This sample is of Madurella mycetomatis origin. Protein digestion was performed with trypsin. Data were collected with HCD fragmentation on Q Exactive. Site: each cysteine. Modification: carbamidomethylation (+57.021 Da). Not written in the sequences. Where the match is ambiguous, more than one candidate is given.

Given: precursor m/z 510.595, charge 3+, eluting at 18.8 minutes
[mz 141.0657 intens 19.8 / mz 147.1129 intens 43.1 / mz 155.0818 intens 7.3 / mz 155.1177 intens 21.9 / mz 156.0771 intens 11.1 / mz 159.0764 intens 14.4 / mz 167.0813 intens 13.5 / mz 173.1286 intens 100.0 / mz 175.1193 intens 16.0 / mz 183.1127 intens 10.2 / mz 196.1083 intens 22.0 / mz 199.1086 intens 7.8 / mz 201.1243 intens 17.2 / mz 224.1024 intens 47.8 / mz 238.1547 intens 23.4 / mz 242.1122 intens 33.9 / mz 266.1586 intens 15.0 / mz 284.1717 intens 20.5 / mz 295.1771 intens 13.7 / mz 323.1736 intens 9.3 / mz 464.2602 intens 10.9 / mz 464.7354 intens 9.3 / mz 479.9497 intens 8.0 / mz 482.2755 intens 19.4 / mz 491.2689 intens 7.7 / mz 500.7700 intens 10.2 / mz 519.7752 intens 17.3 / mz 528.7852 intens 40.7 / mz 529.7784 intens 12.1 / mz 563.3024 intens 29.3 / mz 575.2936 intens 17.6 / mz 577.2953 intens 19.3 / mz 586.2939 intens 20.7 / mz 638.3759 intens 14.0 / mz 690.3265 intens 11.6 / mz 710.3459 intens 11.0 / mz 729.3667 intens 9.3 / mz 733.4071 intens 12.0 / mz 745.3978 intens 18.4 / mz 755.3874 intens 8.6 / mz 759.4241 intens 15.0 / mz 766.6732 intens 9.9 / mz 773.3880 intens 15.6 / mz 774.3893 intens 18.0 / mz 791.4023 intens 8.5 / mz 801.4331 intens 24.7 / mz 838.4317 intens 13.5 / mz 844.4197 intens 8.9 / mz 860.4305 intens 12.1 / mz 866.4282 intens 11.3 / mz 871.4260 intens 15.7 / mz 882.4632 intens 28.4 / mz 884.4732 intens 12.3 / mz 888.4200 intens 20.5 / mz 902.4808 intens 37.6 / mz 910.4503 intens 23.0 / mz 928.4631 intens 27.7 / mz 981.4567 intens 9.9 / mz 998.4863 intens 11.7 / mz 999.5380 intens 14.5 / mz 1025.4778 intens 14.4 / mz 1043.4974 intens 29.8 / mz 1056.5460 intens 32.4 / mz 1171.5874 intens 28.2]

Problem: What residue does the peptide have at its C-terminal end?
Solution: That is lysine (K).

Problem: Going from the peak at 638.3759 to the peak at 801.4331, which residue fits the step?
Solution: Gap: 163.0572 | Match: tyrosine (Y) | Residue mass: 163.0633

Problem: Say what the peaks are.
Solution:
m/z 147.1129: y1
m/z 284.1717: y2
m/z 482.2755: y4
m/z 638.3759: y5
m/z 801.4331: y6
m/z 902.4808: y7
m/z 999.5380: y8
m/z 1056.5460: y9
m/z 528.7852: y9 2+
m/z 1171.5874: y10
m/z 586.2939: y10 2+
m/z 159.0764: b2
m/z 266.1586: y2-H2O
m/z 464.2602: y4-H2O
m/z 884.4732: y7-H2O
m/z 491.2689: y8-H2O 2+
m/z 519.7752: y9-H2O 2+
m/z 577.2953: y10-H2O 2+
m/z 141.0657: b2-H2O
m/z 242.1122: b3-H2O

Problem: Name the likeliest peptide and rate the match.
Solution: GTTVDGPTYRPTHK
ID confidence: very high, 99%

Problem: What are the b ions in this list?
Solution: b2.